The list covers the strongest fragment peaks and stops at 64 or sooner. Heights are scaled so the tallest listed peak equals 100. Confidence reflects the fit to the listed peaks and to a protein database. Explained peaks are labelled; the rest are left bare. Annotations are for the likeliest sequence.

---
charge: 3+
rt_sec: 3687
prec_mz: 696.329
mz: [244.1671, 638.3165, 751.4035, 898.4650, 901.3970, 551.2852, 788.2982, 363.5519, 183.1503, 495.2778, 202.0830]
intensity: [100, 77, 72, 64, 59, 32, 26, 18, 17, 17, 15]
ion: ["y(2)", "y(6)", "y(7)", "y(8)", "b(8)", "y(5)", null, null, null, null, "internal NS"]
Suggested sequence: DSEDNNLINSSFLSGSYPK
Confidence: 0.90
Other candidates: none
PTMs: none
Elemental formula: C89H135N23O35
Explained intensity: 84%
Bonds covered: 6 of 18
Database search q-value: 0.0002
Protein: Protein P80 (p80, Q7YXD4)
Location: 450-468
Protein's organism: Dictyostelium discoideum
Neutral mass: 2085.965 Da
Residues the ladder does not order: D1-I8, N9-S11, G15-Y17, P18-K19

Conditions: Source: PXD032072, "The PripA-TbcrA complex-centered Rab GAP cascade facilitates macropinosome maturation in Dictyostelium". The sample was prepared from Dictyostelium discoideum. Peptides were generated by digestion with trypsin. The fragmentation method was HCD, and the measurements were made on Q Exactive.